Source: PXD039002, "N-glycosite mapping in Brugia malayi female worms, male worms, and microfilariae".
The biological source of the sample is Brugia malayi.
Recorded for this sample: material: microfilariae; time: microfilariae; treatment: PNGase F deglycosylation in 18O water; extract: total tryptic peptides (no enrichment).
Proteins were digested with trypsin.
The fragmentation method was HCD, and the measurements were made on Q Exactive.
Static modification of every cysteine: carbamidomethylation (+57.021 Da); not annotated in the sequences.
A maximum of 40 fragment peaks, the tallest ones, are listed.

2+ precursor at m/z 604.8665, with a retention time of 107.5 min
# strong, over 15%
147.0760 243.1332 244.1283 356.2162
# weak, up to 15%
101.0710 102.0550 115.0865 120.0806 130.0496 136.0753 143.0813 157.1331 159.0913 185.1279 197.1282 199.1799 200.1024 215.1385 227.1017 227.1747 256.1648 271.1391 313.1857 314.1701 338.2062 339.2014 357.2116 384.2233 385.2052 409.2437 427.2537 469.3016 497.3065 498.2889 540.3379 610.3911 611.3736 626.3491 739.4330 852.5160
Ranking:
1) LELIAAQIIPQ, 99%
Elemental formula: C56H97N13O16 | Calculated mass: 1207.7176 Da | Error: +0.7 ppm | Bond coverage: 9 of 10 | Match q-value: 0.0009 | Organism: Brugia malayi | Termini: one end was not made by the enzyme | Stretches of unproven order: L1-E2
Labelled peaks: 101.0710 (imm Q), 102.0550 (imm E), 115.0865 (int. AA-CO), 130.0496 (y1-NH3), 143.0813 (int. AA), 147.0760 (y1), 157.1331 (int. IA-CO), 185.1279 (int. IA), 199.1799 (int. LI-CO), 200.1024 (int. AQ), 215.1385 (a2), 227.1017 (y2-NH3), 227.1747 (int. LI), 243.1332 (b2), 244.1283 (y2), 256.1648 (int. IAA), 271.1391 (int. AAQ), 313.1857 (int. AQI), 338.2062 (b3-H2O), 339.2014 (y3-H2O), 356.2162 (b3), 357.2116 (y3), 384.2233 (int. IAAQ), 427.2537 (int. ELIA), 469.3016 (b4), 540.3379 (b5), 611.3736 (b6), 739.4330 (b7), 852.5160 (b8)